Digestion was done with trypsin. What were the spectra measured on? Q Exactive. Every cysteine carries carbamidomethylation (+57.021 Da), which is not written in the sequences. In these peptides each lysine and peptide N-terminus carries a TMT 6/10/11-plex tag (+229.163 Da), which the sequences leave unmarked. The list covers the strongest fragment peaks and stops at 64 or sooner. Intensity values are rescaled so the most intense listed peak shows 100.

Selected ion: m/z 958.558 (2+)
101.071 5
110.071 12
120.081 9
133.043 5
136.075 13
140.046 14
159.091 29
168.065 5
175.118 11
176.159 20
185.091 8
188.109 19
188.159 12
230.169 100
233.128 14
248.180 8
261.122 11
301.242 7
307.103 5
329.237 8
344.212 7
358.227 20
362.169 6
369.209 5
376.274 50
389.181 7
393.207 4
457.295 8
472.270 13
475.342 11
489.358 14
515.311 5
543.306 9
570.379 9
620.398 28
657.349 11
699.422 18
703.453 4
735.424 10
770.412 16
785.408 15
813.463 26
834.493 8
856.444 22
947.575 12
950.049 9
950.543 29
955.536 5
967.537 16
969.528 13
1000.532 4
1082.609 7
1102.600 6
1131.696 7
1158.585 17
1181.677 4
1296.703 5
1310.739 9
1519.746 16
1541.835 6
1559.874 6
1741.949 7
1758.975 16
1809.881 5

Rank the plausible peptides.
QNANQAILVDMLK
Match probability: 99%

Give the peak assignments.
immonium Q 101.071; intact tag 230.169; b1 358.227; y1 376.274; b2 472.270; y2 489.358; a3 515.311; b3 543.306; y3 620.398; b4 657.349; y4 735.424; b5 785.408; y5 834.493; b6 856.444; y6 947.575; b7 969.528; b8 1082.609; y8 1131.696; b9 1181.677; b10 1296.703

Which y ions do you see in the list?
y1, y2, y3, y4, y5, y6 and y8.